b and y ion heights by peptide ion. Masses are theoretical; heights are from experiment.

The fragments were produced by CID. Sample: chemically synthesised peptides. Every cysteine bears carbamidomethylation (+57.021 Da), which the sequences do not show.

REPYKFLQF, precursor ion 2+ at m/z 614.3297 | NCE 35
286.1510 32 b2+
294.1448 22 y2+
337.6847 1 b5++
383.2037 2 b3+
407.2289 6 y3+
411.2189 5 b6++
423.2314 1 y6++
467.7609 16 b7++
531.7902 48 b8++
536.2791 2 y8++
546.2671 52 b4+
554.2973 6 y4+
674.3621 61 b5+
682.3923 9 y5+
821.4304 45 b6+
845.4556 1 y6+
934.5145 100 b7+
942.5084 15 y7+
1062.5731 2 b8+
1071.5509 3 y8+

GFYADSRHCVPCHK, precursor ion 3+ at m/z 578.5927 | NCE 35
205.0972 4 b2+
271.1312 1 y4++
284.1717 1 y2+
368.1605 7 b3+
399.1825 1 b7++
400.6807 2 y6++
439.1976 2 b4+
444.2024 1 y3+
467.7119 7 b8++
469.2102 2 y7++
541.2551 18 y4+
547.7272 12 b9++
554.2245 6 b5+
590.7767 16 y9++
597.2615 12 b10++
640.3235 7 y5+
641.2566 2 b6+
645.7878 1 b11++
648.2902 27 y10++
683.8088 58 y11++
725.8032 4 b12++
765.3405 100 y12++
794.3326 29 b13++
797.3577 3 b7+
800.3542 3 y6+
838.8746 1 y13++
934.4166 3 b8+
937.4131 1 y7+
1094.4473 1 b9+
1193.5156 1 b10+
1290.5684 1 b11+
1450.5991 1 b12+

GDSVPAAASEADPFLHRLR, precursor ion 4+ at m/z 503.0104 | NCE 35
173.0557 1 b2+
175.1190 1 y1+
222.6557 1 y3++
232.1539 1 y5+++
260.0877 1 b3+
281.1767 1 y6+++
288.2030 1 y2+
291.1852 1 y4++
313.5276 7 y7+++
347.7272 1 y5++
351.8699 1 y8+++
359.1561 1 b4+
418.5632 1 y10+++
421.2614 1 y6++
444.3041 1 y3+
469.7878 3 y7++
471.2529 2 y12+++
518.6110 1 y14+++
527.2460 2 b6+
527.3013 2 y8++
550.9619 100 y15+++
562.8198 5 y9++
574.6129 1 b17+++
581.3630 1 y4+
583.9847 3 y16+++
598.2831 1 b7+
612.3076 1 b18+++
612.9954 13 y17+++
627.3411 1 y10++
651.3376 1 y18+++
669.3203 1 b8+
670.8571 4 y11++
706.3757 1 y12++
741.8942 1 y13++
756.3522 1 b9+
777.4128 1 y14++
783.3652 1 b16++
825.9391 2 y15++
841.5155 1 y6+
875.4734 1 y16++
885.3948 1 b10+
917.9578 1 b18++
1053.5952 1 y8+

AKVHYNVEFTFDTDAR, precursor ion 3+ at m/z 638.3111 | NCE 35
181.0951 1 y3++
200.1394 3 b2+
246.1561 30 y2+
289.1324 2 y5++
299.2078 2 b3+
300.1686 3 b5++
357.1901 8 b6++
361.1830 11 y3+
362.6667 9 y6++
406.7243 12 b7++
413.1905 9 y7++
436.2667 13 b4+
462.2307 25 y4+
471.2456 41 b8++
486.7247 24 y8++
544.7798 72 b9++
551.2460 14 y9++
577.2576 77 y5+
595.3036 100 b10++
599.3300 16 b5+
600.7802 49 y10++
668.8379 46 b11++
713.3729 13 b6+
724.3260 68 y6+
726.3513 37 b12++
807.8628 20 y13++
812.4413 10 b7+
825.3737 69 y7+
834.3887 36 b14++
857.3970 15 y14++
869.9072 7 b15++
921.4445 6 y15++
941.4839 18 b8+
972.4421 30 y8+
1088.5524 10 b9+
1101.4847 9 y9+
1189.6000 4 b10+
1200.5531 1 y10+
1314.5961 1 y11+

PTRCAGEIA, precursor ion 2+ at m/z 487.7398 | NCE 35
199.1077 1 b2+
203.1390 6 y2+
258.1234 1 b4++
293.6419 1 b5++
322.1527 1 b6++
332.1816 1 y3+
355.2088 2 b3+
386.6740 48 b7++
388.6896 1 y7++
389.2031 1 y4+
439.2134 1 y8++
443.2160 100 b8++
460.2402 1 y5+
515.2395 1 b4+
586.2766 4 b5+
620.2708 1 y6+
643.2980 2 b6+
772.3406 37 b7+
776.3719 2 y7+
877.4196 1 y8+
885.4247 1 b8+

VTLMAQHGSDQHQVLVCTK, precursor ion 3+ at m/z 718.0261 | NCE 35
201.1234 1 b2+
248.1605 5 y2+
254.1334 2 y4++
314.2074 7 b3+
360.2097 3 y6++
391.2049 2 b7++
408.1911 19 y3+
424.2390 3 y7++
445.2479 10 b4+
463.2317 21 b9++
492.7684 22 y8++
507.2596 18 y4+
516.2850 5 b5+
520.7451 4 b10++
556.7977 31 y9++
614.3112 13 y10++
620.3436 30 y5+
644.3436 20 b6+
653.3038 47 b12++
657.8271 16 y11++
686.3379 68 y12++
719.4120 2 y6+
754.8674 41 y13++
766.8674 24 b14++
781.4025 15 b7+
818.8967 12 y14++
823.4094 20 b15++
838.4240 7 b8+
847.4706 30 y7+
854.4152 86 y15++
872.9436 15 b16++
919.9354 100 y16++
925.4560 10 b9+
952.9589 20 b17++
976.4775 83 y17++
984.5295 16 y8+
1003.4828 11 b18++
1027.0013 46 y18++
1040.4829 60 b10+
1112.5881 5 y9+
1168.5415 12 b11+
1227.6150 2 y10+
1305.6005 5 b12+
1314.6471 1 y11+
1371.6686 4 y12+
1508.7274 1 y13+

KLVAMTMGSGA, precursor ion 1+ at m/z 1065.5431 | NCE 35
341.2547 3 b3+
412.2918 5 b4+
422.1704 3 y5+
523.2181 4 y6+
543.3323 27 b5+
644.3800 26 b6+
654.2585 6 y7+
725.2957 8 y8+
775.4205 79 b7+
824.3641 5 y9+
832.4420 39 b8+
919.4740 100 b9+
937.4482 5 y10+
976.4954 54 b10+

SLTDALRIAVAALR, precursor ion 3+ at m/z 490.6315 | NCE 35
175.1190 1 y1+
201.1234 7 b2+
215.6423 1 y4++
265.1765 2 y5++
288.2030 3 y2+
300.6950 1 y6++
302.1711 2 b3+
357.2371 1 y7++
359.2401 10 y3+
379.2138 5 b7++
417.1980 1 b4+
430.2773 16 y4+
435.2876 2 y8++
435.7558 7 b8++
471.2744 27 b9++
520.8086 11 b10++
527.3482 4 y10++
529.3456 26 y5+
556.3271 13 b11++
584.8617 13 y11++
591.8457 4 b12++
600.3828 5 y6+
601.3192 2 b6+
635.3855 100 y12++
648.3877 1 b13++
691.9276 1 y13++
713.4669 3 y7+
757.4203 2 b7+
870.5043 2 b8+
941.5414 2 b9+
1040.6099 1 b10+

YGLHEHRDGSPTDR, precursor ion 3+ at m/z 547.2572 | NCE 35
175.1190 24 y1+
196.1004 1 y3++
221.0921 11 b2+
236.1212 1 b4++
244.6268 4 y4++
288.1428 2 y5++
290.1459 3 y2+
300.6425 1 b5++
316.6536 10 y6++
334.1761 2 b3+
369.1719 1 b6++
374.1670 1 y7++
391.1936 2 y3+
471.2350 20 b4+
488.2463 28 y4+
533.2466 7 b9++
575.2784 6 y5+
576.7627 45 b10++
600.2776 46 b5+
625.2891 2 b11++
632.2998 36 y6+
653.7978 100 y11++
675.8129 7 b12++
710.3398 18 y12++
733.3264 76 b13++
737.3365 10 b6+
738.8505 28 y13++
747.3268 18 y7+
893.4377 1 b7+
903.4279 1 y8+
1008.4646 1 b8+
1040.4868 1 y9+
1065.4861 1 b9+
1152.5181 1 b10+
1169.5294 1 y10+

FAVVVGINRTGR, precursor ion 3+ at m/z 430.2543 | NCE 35
167.0977 1 y3++
175.1190 1 y1+
219.1128 12 b2+
232.1404 1 y2+
245.1482 1 y4++
302.1697 1 y5++
318.1812 5 b3+
333.1881 1 y3+
358.7117 2 y6++
387.2225 12 y7++
417.2496 3 b4+
436.7567 14 y8++
486.2909 39 y9++
489.2892 1 y4+
516.3181 2 b5+
529.3113 1 b10++
535.8251 100 y10++
557.8220 1 b11++
571.3436 6 y11++
573.3395 1 b6+
603.3322 1 y5+
686.4236 1 b7+
716.4162 1 y6+
773.4377 1 y7+
800.4665 1 b8+
872.5061 1 y8+

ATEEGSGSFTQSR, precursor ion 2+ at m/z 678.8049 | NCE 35
262.1510 26 y2+
302.1347 5 b3+
363.1825 1 y6++
390.2096 27 y3+
431.1772 23 b4+
435.2092 1 y8++
463.7200 1 y9++
488.1987 10 b5+
491.2572 62 y4+
528.2413 5 y10++
575.2308 41 b6+
592.7626 46 y11++
632.2522 10 b7+
638.3256 51 y5+
643.2864 12 y12++
719.2842 12 b8+
725.3577 40 y6+
782.3792 96 y7+
866.3527 14 b9+
869.4112 49 y8+
926.4326 100 y9+
967.4003 9 b10+
1055.4752 42 y10+
1095.4589 17 b11+
1182.4910 5 b12+
1184.5178 10 y11+

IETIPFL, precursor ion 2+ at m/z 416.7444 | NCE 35
132.1019 23 y1+
243.1339 7 b2+
279.1703 9 y2+
344.1816 9 b3+
376.2231 96 y3+
457.2657 66 b4+
489.3072 2 y4+
554.3184 12 b5+
590.3548 3 y5+
701.3868 100 b6+
719.3974 3 y6+